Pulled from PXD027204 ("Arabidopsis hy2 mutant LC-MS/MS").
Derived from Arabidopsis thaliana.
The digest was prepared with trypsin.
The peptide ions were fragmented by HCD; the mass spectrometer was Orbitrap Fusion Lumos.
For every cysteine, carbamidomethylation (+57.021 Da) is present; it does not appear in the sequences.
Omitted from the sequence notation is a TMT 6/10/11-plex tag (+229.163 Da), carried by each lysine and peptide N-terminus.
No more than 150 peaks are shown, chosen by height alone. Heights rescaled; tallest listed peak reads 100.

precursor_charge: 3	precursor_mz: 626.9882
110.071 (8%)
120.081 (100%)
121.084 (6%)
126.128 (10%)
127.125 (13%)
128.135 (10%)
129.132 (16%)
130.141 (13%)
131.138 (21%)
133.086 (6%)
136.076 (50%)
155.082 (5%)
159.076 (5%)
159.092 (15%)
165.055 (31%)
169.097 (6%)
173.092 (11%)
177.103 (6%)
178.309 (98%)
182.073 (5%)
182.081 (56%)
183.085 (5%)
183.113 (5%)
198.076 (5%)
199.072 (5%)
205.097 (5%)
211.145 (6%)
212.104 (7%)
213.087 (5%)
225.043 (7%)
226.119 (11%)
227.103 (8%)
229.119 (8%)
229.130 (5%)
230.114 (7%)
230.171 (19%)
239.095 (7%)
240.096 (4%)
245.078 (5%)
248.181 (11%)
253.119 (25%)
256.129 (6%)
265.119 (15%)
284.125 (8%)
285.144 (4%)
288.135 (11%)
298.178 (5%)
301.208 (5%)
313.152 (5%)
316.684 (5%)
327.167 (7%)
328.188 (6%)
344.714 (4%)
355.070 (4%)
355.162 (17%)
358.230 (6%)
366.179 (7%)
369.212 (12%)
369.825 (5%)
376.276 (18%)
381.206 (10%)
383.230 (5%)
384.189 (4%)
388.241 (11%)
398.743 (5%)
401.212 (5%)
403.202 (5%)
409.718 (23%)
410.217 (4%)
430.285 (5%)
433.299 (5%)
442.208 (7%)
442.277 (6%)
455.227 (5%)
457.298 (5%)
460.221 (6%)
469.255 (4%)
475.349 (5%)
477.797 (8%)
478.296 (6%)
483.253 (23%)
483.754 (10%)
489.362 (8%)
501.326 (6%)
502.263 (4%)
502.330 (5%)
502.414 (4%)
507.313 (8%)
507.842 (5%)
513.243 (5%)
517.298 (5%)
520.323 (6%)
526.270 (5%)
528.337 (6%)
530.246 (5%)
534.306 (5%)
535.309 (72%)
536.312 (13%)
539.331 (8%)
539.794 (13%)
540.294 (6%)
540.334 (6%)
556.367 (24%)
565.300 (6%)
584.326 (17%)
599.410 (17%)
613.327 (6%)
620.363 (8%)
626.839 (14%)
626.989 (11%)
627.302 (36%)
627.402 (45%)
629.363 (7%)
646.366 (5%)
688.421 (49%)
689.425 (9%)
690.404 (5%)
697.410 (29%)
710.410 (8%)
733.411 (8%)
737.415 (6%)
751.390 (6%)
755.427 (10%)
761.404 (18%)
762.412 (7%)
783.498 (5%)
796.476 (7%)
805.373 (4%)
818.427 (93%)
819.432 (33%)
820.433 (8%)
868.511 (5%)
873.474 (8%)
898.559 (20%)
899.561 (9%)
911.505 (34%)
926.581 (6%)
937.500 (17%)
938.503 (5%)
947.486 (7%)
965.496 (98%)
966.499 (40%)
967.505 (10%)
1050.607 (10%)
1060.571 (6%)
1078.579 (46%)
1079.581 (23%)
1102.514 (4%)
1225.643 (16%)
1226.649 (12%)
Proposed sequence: ASFPEGFLFGTATAAY
Estimated probability: 99%
Mods: only the fixed ones | Mass error: +1.3 ppm | Cleavages seen: 10 of 15 | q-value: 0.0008 | Neutral mass: 1877.943 Da | Cleavage: one end was not made by the enzyme | Residues whose order the peaks leave open: P4-E5, G10-A14
Ion assignments: 120.081 [immonium F], 121.084 [immonium F isotope], 126.128 [tag reporter], 127.125 [tag reporter], 128.135 [tag reporter], 129.132 [tag reporter], 130.141 [tag reporter], 131.138 [tag reporter], 136.076 [immonium Y], 182.081 [y_1+], 183.085 [y_1+ isotope], 212.104 [GTA-H2O internal], 230.114 [GTA internal], 230.171 [cleaved tag], 253.119 [y_2+], 284.125 [PEG internal], 301.208 [b_1+], 388.241 [b_2+], 507.313 [a_3+], 517.298 [b_3-H2O+], 535.309 [b_3+], 536.312 [b_3+ isotope], 626.989 [parent+++], 733.411 [a_5+], 761.404 [b_5+], 762.412 [b_5+ isotope], 818.427 [b_6+], 819.432 [b_6+ isotope], 820.433 [b_6+ 2nd isotope], 937.500 [a_7+], 938.503 [a_7+ isotope], 947.486 [b_7-H2O+], 965.496 [b_7+], 966.499 [b_7+ isotope], 967.505 [b_7+ 2nd isotope], 1060.571 [b_8-H2O+], 1078.579 [b_8+], 1079.581 [b_8+ isotope], 1225.643 [b_9+], 1226.649 [b_9+ isotope]